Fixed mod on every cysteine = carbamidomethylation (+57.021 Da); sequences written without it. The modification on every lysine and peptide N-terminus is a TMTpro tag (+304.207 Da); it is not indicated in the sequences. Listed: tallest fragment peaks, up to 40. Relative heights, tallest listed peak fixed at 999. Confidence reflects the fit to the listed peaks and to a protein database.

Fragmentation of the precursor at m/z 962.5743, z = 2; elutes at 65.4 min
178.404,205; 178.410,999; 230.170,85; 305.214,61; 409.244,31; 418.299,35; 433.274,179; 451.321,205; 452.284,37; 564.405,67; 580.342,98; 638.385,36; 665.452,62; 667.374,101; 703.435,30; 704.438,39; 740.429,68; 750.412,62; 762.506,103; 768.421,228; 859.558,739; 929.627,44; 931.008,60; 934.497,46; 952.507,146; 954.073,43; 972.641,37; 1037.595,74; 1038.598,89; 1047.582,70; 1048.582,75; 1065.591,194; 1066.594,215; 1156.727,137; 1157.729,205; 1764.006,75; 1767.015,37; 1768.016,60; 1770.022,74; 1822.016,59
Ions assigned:
451.321	y1+
564.405	y2+
665.452	y3+
762.506	y4+
859.558	y5+
972.641	y6+
1156.727	y8+
433.274	b1+
580.342	b2+
667.374	b3+
768.421	b4+
952.507	b6+
1065.591	b7+
750.412	b4-H2O+
934.497	b6-H2O+
1047.582	b7-H2O+
740.429	a4+
1037.595	a7+
409.244	int LPPT
305.214	tag ion
1038.598	a7+ isotope
1048.582	b7-H2O+ isotope
1066.594	b7+ isotope
Putative peptide: QFSTPSLPPTLK (prob. 99%)
Chemical formula: C77[13C]14H148N16[15N]4O24; Theoretical neutral mass: 1923.1326 Da; Precursor error: +0.7 ppm; Protein's organism: Homo sapiens; Neutral mass: 1923.134 Da; Cleavage: one end was not made by the enzyme; Stretches of unproven order: P5-S6

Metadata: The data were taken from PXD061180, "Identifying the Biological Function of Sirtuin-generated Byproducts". The analysed material came from Homo sapiens. The enzyme used for digestion was trypsin. Instrument and fragmentation method: Orbitrap Fusion Lumos, HCD.